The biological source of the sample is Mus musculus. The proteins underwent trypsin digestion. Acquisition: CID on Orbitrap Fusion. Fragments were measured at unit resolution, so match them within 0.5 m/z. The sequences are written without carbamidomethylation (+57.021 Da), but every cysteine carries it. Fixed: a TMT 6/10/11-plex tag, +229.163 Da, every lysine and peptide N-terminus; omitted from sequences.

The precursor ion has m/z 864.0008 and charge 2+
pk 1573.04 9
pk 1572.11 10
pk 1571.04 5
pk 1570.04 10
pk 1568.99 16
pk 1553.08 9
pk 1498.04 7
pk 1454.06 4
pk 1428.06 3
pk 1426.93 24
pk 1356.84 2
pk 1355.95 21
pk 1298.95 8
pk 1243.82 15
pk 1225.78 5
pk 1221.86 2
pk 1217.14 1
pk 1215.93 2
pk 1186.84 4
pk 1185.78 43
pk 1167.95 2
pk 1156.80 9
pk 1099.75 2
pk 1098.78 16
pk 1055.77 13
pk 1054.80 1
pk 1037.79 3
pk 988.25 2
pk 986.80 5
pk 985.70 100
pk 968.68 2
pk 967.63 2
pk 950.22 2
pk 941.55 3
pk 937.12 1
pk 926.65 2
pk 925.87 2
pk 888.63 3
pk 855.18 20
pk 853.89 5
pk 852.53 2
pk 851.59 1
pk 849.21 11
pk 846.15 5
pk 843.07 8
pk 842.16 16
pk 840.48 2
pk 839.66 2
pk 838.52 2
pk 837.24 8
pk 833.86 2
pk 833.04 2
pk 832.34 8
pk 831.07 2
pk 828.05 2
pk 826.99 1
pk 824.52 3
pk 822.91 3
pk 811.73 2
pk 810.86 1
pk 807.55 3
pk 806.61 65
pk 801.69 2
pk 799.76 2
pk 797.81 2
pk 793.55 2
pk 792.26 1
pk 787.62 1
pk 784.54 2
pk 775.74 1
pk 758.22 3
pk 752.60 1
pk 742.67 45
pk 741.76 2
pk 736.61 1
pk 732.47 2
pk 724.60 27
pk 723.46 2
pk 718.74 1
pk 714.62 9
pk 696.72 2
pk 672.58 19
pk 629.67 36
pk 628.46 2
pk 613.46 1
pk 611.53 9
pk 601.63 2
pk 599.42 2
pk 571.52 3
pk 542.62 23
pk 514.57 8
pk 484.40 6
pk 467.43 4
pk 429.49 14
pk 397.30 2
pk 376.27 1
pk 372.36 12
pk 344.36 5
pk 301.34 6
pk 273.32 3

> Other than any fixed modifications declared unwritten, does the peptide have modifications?
None to report.

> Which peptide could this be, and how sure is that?
AAGLSLPSETSPLVR
Match confidence: 99%
Other contenders: -

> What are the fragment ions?
273.32 is a_1 | 301.34 is b_1 | 344.36 is a_2 | 372.36 is b_2 | 429.49 is b_3 | 467.43 is y_4-NH3 | 484.40 is y_4 | 514.57 is a_4 | 542.62 is b_4 | 571.52 is y_5 | 601.63 is a_5 | 611.53 is b_5-H2O | 629.67 is b_5 | 672.58 is y_6 | 714.62 is a_6 | 724.60 is b_6-H2O | 742.67 is b_6 | 784.54 is y_7-NH3 | 839.66 is b_7 | 855.18 is prec-H2O 2+ | 888.63 is y_8 | 926.65 is b_8 | 967.63 is y_9-H2O | 985.70 is y_9 | 986.80 is y_9 isotope | 1037.79 is b_9-H2O | 1055.77 is b_9 | 1098.78 is y_10 | 1099.75 is y_10 isotope | 1156.80 is b_10 | 1185.78 is y_11 | 1186.84 is y_11 isotope | 1225.78 is b_11-H2O | 1243.82 is b_11 | 1298.95 is y_12 | 1355.95 is y_13 | 1356.84 is y_13 isotope | 1426.93 is y_14 | 1428.06 is y_14 isotope | 1454.06 is b_13 | 1553.08 is b_14

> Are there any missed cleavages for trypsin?
None were missed.

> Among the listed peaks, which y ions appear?
y4, y5, y6, y8, y9, y10, y11, y12, y13 and y14.

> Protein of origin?
Titin (Ttn, A2ASS6), residues 27851 to 27865.